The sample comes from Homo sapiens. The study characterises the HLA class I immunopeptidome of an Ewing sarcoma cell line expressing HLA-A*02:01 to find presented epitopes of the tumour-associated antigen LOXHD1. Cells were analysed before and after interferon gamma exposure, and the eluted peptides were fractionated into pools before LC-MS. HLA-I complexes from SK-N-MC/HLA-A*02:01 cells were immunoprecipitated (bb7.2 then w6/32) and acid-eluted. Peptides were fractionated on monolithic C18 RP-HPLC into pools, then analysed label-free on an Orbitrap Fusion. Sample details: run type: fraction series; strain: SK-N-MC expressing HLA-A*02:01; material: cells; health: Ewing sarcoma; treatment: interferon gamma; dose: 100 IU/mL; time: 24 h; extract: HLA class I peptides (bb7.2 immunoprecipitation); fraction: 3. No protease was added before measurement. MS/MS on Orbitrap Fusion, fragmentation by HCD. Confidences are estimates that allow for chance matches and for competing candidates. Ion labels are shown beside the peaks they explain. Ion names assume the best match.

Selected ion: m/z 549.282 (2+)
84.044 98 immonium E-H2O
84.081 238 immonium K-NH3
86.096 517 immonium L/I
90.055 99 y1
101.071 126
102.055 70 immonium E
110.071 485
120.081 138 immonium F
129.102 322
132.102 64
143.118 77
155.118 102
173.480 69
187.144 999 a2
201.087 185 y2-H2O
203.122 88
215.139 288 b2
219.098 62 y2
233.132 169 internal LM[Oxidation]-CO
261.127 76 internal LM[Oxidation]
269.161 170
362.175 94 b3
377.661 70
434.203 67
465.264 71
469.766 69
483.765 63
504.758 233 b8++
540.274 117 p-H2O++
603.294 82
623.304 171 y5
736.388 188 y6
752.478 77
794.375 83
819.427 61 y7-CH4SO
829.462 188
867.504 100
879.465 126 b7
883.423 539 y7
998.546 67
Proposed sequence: TLM[Oxidation]IKFEEA (firm, 99%)
Modified residues: oxidation on M3
Molecular formula: C49H80N10O16S
Calculated mass: 1096.5474 Da
Backbone bonds with an ion: 5 of 8
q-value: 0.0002
Protein: Trafficking protein particle complex subunit 5 (TRAPPC5, Q8IUR0)
Position in protein: 169-177
Observed mass: 1096.549 Da
Residues the ladder does not order: T1-L2, K5-E7
Another precursor seems to contribute: VMDTRILHI, charge 2, m/z 549.31; its peaks: y1 132.102, y2 269.161, b5 603.294, y6 752.478, b7 829.462, y7 867.504, y8 998.546